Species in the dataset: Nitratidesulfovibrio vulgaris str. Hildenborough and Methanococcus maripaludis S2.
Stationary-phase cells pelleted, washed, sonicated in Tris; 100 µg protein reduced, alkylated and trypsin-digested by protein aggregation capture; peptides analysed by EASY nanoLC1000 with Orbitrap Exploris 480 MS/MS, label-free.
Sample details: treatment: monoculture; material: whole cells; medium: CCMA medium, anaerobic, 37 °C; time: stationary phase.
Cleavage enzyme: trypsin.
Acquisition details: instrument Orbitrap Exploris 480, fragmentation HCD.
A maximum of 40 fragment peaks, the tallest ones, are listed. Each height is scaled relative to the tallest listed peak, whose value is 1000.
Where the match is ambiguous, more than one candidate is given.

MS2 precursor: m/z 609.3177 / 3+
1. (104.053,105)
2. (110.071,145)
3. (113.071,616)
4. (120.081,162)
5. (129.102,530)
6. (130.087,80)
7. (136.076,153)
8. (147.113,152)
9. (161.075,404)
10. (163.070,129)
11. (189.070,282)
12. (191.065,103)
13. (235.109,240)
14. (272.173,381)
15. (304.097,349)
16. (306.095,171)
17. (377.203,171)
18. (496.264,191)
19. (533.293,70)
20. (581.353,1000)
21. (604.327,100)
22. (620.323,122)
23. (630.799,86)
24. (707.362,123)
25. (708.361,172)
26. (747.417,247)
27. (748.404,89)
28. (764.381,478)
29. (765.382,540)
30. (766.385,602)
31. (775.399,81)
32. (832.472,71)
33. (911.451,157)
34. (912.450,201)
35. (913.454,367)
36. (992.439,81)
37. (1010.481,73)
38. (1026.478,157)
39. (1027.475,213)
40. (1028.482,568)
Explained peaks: immonium M at 104.053 | y1-H2O at 129.102 | y1-NH3 at 130.087 | immonium Y at 136.076 | y1 at 147.113 | y9-NH3²⁺ at 496.264 | y14-NH3²⁺ at 775.399
Possible sequences:
1. MKQDAMLAYNLKNASK, 60%
2. something unlisted, 40%
Neutral mass: 1824.931 Da
Likely co-fragmented peptide: GMDFGSSGVTEK [z=2] - b2 at 189.070 | b3 at 304.097 | y3 at 377.203 | y5 at 533.293 | y6 at 620.323 | y7 at 707.362 | y8 at 764.381 | y9 at 911.451 | y10 at 1026.478